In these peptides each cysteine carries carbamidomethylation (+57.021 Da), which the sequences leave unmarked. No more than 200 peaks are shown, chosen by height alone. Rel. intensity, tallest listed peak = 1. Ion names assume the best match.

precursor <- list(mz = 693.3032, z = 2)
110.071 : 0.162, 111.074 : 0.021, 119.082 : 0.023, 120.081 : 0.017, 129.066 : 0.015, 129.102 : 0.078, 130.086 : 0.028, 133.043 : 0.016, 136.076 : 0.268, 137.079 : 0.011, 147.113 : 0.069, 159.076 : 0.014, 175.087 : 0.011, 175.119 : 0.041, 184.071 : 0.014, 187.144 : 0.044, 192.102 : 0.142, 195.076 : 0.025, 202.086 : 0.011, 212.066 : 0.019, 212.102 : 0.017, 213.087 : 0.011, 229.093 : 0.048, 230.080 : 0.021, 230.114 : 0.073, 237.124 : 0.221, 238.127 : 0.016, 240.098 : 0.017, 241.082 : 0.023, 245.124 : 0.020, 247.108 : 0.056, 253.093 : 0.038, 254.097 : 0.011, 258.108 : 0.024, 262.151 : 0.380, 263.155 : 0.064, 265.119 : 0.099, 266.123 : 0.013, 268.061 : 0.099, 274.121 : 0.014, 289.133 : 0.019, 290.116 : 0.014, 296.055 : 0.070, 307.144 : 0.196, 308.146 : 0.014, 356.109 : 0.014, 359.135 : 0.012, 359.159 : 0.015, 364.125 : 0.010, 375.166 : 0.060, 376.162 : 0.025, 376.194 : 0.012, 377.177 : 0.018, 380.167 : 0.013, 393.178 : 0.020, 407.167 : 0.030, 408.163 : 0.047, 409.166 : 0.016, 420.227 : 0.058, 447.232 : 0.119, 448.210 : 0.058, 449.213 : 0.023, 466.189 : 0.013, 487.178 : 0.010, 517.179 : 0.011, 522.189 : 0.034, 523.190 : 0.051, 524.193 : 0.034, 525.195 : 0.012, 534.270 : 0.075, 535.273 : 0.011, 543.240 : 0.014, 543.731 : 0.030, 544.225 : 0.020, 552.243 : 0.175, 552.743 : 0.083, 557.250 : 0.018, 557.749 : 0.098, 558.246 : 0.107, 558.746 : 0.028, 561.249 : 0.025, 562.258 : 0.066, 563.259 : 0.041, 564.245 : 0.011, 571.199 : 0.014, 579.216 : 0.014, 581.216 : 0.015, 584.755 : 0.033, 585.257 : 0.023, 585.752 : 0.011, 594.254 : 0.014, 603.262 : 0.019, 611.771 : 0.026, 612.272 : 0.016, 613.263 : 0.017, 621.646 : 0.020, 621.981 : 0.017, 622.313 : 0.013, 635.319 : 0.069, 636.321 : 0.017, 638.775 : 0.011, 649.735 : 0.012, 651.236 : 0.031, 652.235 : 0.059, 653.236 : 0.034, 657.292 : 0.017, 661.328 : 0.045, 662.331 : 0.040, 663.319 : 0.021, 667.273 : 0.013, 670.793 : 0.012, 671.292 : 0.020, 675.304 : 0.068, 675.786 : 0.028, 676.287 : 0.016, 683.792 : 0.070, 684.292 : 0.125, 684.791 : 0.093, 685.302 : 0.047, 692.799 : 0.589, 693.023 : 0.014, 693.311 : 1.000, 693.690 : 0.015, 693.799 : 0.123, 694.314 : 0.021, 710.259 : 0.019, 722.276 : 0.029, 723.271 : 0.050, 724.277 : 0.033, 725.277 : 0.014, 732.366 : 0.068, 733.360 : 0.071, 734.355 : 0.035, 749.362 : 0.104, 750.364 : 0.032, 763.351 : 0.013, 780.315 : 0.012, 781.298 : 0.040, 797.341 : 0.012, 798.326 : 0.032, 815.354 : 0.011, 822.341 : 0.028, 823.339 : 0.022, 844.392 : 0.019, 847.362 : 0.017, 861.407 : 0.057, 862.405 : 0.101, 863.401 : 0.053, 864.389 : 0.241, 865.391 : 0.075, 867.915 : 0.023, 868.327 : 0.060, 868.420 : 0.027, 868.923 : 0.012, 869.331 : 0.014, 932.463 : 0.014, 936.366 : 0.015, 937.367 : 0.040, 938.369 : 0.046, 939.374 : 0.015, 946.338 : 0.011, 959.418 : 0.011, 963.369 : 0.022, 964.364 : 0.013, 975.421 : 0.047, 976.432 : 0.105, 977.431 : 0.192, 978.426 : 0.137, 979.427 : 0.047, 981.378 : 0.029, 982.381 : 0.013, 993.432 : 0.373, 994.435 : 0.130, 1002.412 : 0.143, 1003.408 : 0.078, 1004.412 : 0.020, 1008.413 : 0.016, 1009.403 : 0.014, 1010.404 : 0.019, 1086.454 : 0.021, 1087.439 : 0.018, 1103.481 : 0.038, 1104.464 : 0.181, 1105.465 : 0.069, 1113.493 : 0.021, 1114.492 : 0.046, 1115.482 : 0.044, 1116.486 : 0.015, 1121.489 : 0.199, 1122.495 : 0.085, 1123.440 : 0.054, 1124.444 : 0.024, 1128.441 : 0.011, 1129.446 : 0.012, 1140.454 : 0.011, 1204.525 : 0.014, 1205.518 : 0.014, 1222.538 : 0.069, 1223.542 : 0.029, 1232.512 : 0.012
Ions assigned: 147.11 = y1; 307.14 = y2; 420.23 = y3; 534.27 = y4; 635.32 = y5; 749.36 = y6; 864.39 = y7; 993.43 = y8; 1121.49 = y9; 561.25 = y9^2; 1222.54 = y10; 611.77 = y10^2; 265.12 = b2; 393.18 = b3; 129.10 = y1-18; 130.09 = y1-17; 289.13 = y2-18; 290.12 = y2-17; 847.36 = y7-17; 975.42 = y8-18; 1103.48 = y9-18; 1104.46 = y9-17; 552.24 = y9-18^2; 1204.53 = y10-18; 1205.52 = y10-17; 603.26 = y10-17^2; 247.11 = b2-18; 375.17 = b3-18; 237.12 = a2; 693.31 = prec^2; 202.09 = DN-28 internal; 212.10 = TQ-18 internal; 230.08 = DN internal; 230.11 = TQ internal; 240.10 = QE-18 internal; 258.11 = QE internal; 274.12 = LC internal; 359.16 = TQE internal; 487.18 = QEDN internal; 133.04 = Imm-C(cam); 136.08 = Imm-Y; 137.08 = Imm-Y+i; 238.13 = a2+i; 266.12 = b2+i; 308.15 = y2+i; 535.27 = y4+i; 552.74 = y9-18^2+i; 612.27 = y10^2+i; 636.32 = y5+i; 750.36 = y6+i; 865.39 = y7+i; 994.44 = y8+i; 1105.47 = y9-17+i; 1122.50 = y9+i; 1223.54 = y10+i
Leading candidate: YTQEDNTNLCK - 0.99
Modified residues: only the fixed ones
Formula: C56H88N16O23S
Monoisotopic mass: 1384.5929 Da
Matched intensity: 43%
Measured neutral mass: 1384.592 Da
Order not fixed by the main ion series: none

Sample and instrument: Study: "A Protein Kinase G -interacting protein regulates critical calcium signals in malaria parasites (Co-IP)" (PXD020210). Species of origin: Plasmodium berghei anka. The sample: strain: ANKA; material: gametocytes; extract: anti-HA co-immunoprecipitation.